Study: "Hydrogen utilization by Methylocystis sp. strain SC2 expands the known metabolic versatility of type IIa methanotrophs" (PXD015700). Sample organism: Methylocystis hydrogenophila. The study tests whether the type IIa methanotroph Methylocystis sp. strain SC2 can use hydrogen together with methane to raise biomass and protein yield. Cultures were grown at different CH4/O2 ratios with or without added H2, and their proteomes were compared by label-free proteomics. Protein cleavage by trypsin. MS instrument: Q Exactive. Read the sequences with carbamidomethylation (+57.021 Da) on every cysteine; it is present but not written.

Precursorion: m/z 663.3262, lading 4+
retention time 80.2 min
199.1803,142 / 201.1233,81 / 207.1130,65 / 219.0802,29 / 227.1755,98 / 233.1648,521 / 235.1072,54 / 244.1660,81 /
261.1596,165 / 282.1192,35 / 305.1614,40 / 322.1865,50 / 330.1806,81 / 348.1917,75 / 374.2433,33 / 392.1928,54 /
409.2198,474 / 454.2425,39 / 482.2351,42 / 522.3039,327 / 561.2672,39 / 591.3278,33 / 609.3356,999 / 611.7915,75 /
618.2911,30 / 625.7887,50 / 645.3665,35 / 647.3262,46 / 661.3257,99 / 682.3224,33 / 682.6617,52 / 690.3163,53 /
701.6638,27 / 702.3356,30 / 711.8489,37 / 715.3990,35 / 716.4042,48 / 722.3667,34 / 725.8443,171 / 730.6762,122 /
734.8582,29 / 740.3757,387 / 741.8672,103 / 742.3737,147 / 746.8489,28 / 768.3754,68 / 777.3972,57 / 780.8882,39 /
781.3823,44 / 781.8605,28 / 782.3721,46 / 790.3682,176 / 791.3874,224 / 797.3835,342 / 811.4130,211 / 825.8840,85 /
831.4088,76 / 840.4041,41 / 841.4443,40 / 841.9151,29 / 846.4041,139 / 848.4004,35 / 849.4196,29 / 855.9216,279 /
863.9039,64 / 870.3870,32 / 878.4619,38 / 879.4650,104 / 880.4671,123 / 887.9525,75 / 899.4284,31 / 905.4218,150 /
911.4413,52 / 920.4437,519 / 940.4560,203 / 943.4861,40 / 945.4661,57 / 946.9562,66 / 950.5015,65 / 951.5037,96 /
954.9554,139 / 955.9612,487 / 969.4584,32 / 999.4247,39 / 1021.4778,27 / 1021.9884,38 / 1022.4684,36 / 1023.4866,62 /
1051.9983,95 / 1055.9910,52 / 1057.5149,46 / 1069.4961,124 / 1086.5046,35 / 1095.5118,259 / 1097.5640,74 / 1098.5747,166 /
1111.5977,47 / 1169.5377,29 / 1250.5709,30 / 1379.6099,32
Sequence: LFSISGHVNRPCNVEEAMSISFR
ID confidence: 99%
Lower-ranked matches: n/a
Molecular formula: C114H180N34O35S2
Theoretical neutral mass: 2649.2792 Da
Precursor mass error: -1.3 ppm
Intensity explained: 68%
Bonds covered: 19 of 22
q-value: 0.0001
Precursor neutral mass: 2649.276 Da
Peak identities:
mz,ion
322.1865,y2 +FR
409.2198,y3 +S
522.3039,y4 +I
609.3356,y5 +S
740.3757,y6 +M
811.4130,y7 +A
940.4560,y8 +E
1069.4961,y9 +E
848.4004,y14^2
905.4218,y15^2 +N
954.9554,y16^2 +V
1023.4866,y17^2 +H
682.6617,y17^3
1051.9983,y18^2 +G
701.6638,y18^3
1095.5118,y19^2 +S
730.6762,y19^3
768.3754,y20^3 +I
797.3835,y21^3 +S
846.4041,y22^3 +F
261.1596,b2 +LF
348.1917,b3 +S
1111.5977,b10
741.8672,b13^2 +PCN
855.9216,b15^2 +VE
920.4437,b16^2 +E
955.9612,b17^2 +A
1021.4778,b18^2 +M
305.1614,y2-NH3
392.1928,y3-NH3
591.3278,y5-H2O
722.3667,y6-H2O
1086.5046,y19-H2O^2
330.1806,b3-H2O
911.4413,b16-H2O^2
946.9562,b17-H2O^2
1055.9910,b19-H2O^2
233.1648,a2
201.1233,internal-SI
207.1130,internal-FS-CO
219.0802,internal-MS
235.1072,internal-FS
282.1192,internal-SGH
742.3737,b13^2+i
1021.9884,b18^2+i
Probably co-isolated: LLFAYAEATVPK [z=2] - b2 227.1755, y2 244.1660, b3 374.2433, y7 715.3990, y8 878.4619, b8 879.4650